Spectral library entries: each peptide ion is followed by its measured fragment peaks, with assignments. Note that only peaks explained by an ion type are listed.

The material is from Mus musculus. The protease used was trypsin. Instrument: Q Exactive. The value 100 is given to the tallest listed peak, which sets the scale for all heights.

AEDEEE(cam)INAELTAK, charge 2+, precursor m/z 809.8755
130.087 6 y(1)-17
147.113 5 y(1)
173.092 36 a(2)
186.088 6 int. NA
201.087 37 b(2)
217.083 16 int. ED-28
218.150 7 y(2)
227.067 8 int. ED-18
241.082 7 int. EE-18
245.077 44 int. ED
259.093 6 int. EE
298.104 15 b(3)-18
315.130 9 int. NAE
316.114 44 b(3)
319.198 36 y(3)
356.109 6 int. EDE-18
374.120 27 int. EDE
427.147 25 b(4)-18
428.214 5 int. INAE
432.282 31 y(4)
445.156 21 b(4)
503.165 5 int. EDEE
560.185 15 int. DEEE(cam)
561.325 8 y(5)
632.364 22 y(6)
746.406 100 y(7)
859.489 81 y(8)
1045.552 55 y(9)
1174.599 30 y(10)
1303.632 7 y(11)
1418.670 22 y(12)
How sure: 90%